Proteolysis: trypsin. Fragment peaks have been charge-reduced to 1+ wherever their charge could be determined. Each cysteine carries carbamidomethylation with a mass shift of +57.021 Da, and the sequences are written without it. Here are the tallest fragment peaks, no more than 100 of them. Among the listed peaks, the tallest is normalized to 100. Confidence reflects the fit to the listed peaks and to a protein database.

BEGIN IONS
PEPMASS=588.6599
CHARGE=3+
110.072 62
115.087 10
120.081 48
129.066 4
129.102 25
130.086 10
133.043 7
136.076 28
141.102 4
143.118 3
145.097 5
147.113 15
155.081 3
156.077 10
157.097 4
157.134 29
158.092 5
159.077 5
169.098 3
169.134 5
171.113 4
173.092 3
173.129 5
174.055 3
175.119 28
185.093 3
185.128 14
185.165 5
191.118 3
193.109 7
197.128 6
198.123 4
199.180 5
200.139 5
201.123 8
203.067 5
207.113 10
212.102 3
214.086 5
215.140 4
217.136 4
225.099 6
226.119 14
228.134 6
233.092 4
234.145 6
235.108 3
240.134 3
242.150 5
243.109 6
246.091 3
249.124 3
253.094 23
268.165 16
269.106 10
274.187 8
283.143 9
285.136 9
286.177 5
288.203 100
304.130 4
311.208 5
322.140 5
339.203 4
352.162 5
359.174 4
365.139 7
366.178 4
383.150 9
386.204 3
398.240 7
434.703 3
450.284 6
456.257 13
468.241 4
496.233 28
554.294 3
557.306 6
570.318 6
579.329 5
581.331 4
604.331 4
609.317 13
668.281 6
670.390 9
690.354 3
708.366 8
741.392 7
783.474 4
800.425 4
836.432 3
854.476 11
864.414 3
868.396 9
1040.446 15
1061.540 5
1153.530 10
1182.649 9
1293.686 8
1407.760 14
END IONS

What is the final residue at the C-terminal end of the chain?
K, lysine.

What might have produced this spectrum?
{"ALTAPQGSAIIHEQLSK": 0.99}

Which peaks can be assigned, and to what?
imm(H) at 110.072, a2 at 157.134, y1-H2O at 129.102, b3-H2O at 268.165, y1 at 147.113, y13 at 1407.760, b2 at 185.128, y7 at 854.476, y1-NH3 at 130.086, int(PQG) at 283.143, y11 at 1182.649, y12-NH3 at 1293.686, b8-H2O at 708.366, y6 at 741.392, y2 at 234.145, b3 at 286.177, y5 at 604.331, b16-H2O++ at 800.425, b4-H2O at 339.203, int(PQGSAI) at 554.294

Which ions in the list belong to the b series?
b2 and b3.

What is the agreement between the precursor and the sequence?
theoretical_mz=588.6599; error=+0.1 ppm.